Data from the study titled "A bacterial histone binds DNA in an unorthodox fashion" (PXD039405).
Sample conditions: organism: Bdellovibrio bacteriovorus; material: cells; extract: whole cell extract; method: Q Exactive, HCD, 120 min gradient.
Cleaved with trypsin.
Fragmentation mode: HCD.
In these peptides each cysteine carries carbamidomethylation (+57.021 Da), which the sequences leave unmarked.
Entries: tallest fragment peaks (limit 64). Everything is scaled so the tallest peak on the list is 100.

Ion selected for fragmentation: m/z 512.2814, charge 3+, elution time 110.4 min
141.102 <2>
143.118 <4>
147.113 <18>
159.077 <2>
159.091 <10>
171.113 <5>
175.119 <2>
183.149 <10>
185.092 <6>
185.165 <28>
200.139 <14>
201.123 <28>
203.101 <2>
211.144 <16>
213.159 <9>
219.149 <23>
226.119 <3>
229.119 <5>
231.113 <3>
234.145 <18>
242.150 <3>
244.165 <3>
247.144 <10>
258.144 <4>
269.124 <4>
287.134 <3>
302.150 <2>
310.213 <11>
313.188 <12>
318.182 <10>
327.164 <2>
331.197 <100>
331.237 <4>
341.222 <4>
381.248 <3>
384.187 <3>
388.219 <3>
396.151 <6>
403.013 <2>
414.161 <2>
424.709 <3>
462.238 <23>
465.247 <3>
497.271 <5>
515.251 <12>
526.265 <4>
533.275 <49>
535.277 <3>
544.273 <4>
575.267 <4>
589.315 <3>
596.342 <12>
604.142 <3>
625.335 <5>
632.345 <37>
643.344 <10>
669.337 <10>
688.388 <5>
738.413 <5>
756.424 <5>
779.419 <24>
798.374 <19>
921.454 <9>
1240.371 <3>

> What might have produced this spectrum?
VIQGTSGLFVAMPSK
Confidence in the match: 99%

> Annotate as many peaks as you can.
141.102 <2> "unknown"
143.118 <4> "internal GL-28"
147.113 <18> "y1"
159.077 <2> "internal GT"
159.091 <10> "unknown"
171.113 <5> "internal GL"
175.119 <2> "unknown"
183.149 <10> "unknown"
185.092 <6> "internal PS"
185.165 <28> "a2"
200.139 <14> "unknown"
201.123 <28> "unknown"
203.101 <2> "unknown"
211.144 <16> "unknown"
213.159 <9> "b2"
219.149 <23> "internal FV-28"
226.119 <3> "unknown"
229.119 <5> "unknown"
231.113 <3> "unknown"
234.145 <18> "y2"
242.150 <3> "internal IQ"
244.165 <3> "unknown"
247.144 <10> "internal FV"
258.144 <4> "internal SGL"
269.124 <4> "internal QGT-18"
287.134 <3> "internal QGT"
302.150 <2> "unknown"
310.213 <11> "unknown"
313.188 <12> "y3-18"
318.182 <10> "internal GLF"
327.164 <2> "unknown"
331.197 <100> "y3"
331.237 <4> "unknown"
341.222 <4> "b3"
381.248 <3> "unknown"
384.187 <3> "unknown"
388.219 <3> "unknown"
396.151 <6> "unknown"
403.013 <2> "unknown"
414.161 <2> "unknown"
424.709 <3> "unknown"
462.238 <23> "y4"
465.247 <3> "unknown"
497.271 <5> "unknown"
515.251 <12> "unknown"
526.265 <4> "unknown"
533.275 <49> "y5"
535.277 <3> "unknown"
544.273 <4> "unknown"
575.267 <4> "unknown"
589.315 <3> "unknown"
596.342 <12> "unknown"
604.142 <3> "unknown"
625.335 <5> "b7-18"
632.345 <37> "y6"
643.344 <10> "b7"
669.337 <10> "unknown"
688.388 <5> "unknown"
738.413 <5> "b8-18"
756.424 <5> "b8"
779.419 <24> "y7"
798.374 <19> "unknown"
921.454 <9> "unknown"
1240.371 <3> "unknown"

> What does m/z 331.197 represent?
What appears at m/z 331.197 is y3, namely the last 3 residues (PSK), charge 1+.

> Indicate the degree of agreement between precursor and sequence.
Expected m/z 512.2814; deviation -0.1 ppm.

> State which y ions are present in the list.
y1, y2, y3, y4, y5, y6 and y7.